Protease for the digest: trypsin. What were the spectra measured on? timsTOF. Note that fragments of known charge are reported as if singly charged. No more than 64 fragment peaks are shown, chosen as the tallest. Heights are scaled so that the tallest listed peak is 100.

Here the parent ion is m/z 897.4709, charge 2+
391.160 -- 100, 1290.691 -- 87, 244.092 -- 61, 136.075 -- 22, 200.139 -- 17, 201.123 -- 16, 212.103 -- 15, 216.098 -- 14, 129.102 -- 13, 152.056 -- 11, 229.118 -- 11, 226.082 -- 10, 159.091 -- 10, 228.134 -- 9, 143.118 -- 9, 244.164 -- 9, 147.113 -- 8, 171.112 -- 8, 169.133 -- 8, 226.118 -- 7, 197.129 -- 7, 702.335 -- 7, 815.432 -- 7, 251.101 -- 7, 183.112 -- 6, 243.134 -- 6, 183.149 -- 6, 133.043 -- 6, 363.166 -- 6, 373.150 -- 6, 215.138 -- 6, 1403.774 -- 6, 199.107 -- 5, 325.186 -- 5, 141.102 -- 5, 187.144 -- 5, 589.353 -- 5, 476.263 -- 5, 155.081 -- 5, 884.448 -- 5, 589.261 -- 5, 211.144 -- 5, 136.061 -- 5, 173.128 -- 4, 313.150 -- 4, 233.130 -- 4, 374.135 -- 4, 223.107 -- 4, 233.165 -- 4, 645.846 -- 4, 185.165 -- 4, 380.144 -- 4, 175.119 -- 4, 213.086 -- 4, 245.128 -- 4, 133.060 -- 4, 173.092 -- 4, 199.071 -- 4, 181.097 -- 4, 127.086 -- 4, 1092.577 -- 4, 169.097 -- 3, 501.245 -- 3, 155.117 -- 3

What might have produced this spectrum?
NEFIPTNFEILSLEK 99%

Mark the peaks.
147.11 [y1 +K] | 589.35 [y5] | 1290.69 [y11] | 645.85 [y11 2+] | 1403.77 [y12 +I] | 244.09 [b2 +NE] | 391.16 [b3 +F] | 702.34 [b6 +IPT] | 129.10 [y1-H2O] | 226.08 [b2-H2O] | 373.15 [b3-H2O] | 374.14 [b3-NH3] | 216.10 [a2] | 363.17 [a3] | 171.11 [PT-CO internal] | 173.13 [LS-CO internal] | 181.10 [PT-H2O internal] | 183.11 [LS-H2O internal] | 183.15 [IP-CO internal] | 199.11 [PT internal] | 201.12 [LS internal] | 211.14 [IP internal] | 215.14 [EI-CO internal] | 243.13 [EI internal] | 313.15 [PTN internal] | 589.26 [PTNFE internal]

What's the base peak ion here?
At m/z 391.160 the ion is b3, which denotes the first 3 residues (NEF), charge 1+.

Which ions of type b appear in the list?
b2, b3 and b6.

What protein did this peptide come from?
Insulin-degrading enzyme (Ide, Q9JHR7), residues 528 to 542.